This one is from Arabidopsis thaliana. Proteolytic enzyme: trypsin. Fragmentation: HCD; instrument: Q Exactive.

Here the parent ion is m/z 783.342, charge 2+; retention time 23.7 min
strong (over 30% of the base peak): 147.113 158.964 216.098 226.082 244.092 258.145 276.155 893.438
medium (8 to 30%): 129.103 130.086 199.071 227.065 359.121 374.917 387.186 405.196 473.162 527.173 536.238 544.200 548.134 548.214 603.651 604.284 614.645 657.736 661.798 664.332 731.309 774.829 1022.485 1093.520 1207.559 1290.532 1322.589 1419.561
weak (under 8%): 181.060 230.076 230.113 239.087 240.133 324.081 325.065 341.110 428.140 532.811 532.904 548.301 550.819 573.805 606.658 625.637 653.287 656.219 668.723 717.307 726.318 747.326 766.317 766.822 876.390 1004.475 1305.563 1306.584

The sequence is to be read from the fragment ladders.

Precursor (2+) at m/z 783.342: neutral mass 1564.669 Da.

y ladder from the C-terminus, baseline water + proton = 19.018:
y1 147.113: +128.095 = K
y2 276.155: +129.042 = E
y3 405.196: +129.041 = E
y4 536.238: +131.042 = M
y5 664.332: +128.094 = K
y7 893.438: +229.106 = a gap that could be Q + T
y8 1022.485: +129.047 = E
y9 1093.520: +71.035 = A
y10 1207.559: +114.039 = N
y11 1322.589: +115.030 = D
Final y -> MH+: 243.09 = a gap that could be D + Q, or E + N, or G + W

The b series is read from the N-terminus and starts from a proton (1.007):
b2 244.092: +243.085 = a gap that could be D + Q, or E + N, or G + W
b3 359.121: +115.029 = D
b4 473.162: +114.041 = N
b5 544.200: +71.038 = A
b? 1290.532: +746.332 = an unresolved gap
b? 1419.561: +129.029 = E
Last b ion to MH+ minus water: 128.11 = K

The steps fix <243.085>DNAE<229.106>KMEEK, where a mass stands for residues that they leave open.

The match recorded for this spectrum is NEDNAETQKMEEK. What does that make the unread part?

243.085: NE, 243.086 by calculation
229.106: TQ, 229.106 by calculation
Whole peptide: calculated 1564.668 Da, measured 1564.669.

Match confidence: almost certain
Peak identities: 129.10 [y1-H2O], 130.09 [y1-NH3], 147.11 [y1], 216.10 [a2], 226.08 [b2-H2O], 227.07 [b2-NH3], 230.08 [internal-DN], 230.11 [internal-TQ], 244.09 [b2], 258.15 [y2-H2O], 276.16 [y2], 341.11 [b3-H2O], 359.12 [b3], 387.19 [y3-H2O], 405.20 [y3], 473.16 [b4], 527.17 [b5-NH3], 536.24 [y4], 544.20 [b5], 604.28 [y10++], 653.29 [y11-NH3++], 656.22 [b6-NH3], 661.80 [y11++], 664.33 [y5], 717.31 [y12-H2O++], 726.32 [y12++], 774.83 [precursor-NH3++], 893.44 [y7], 1004.48 [y8-H2O], 1022.49 [y8], 1093.52 [y9], 1207.56 [y10], 1290.53 [b11], 1305.56 [y11-NH3], 1322.59 [y11], 1419.56 [b12]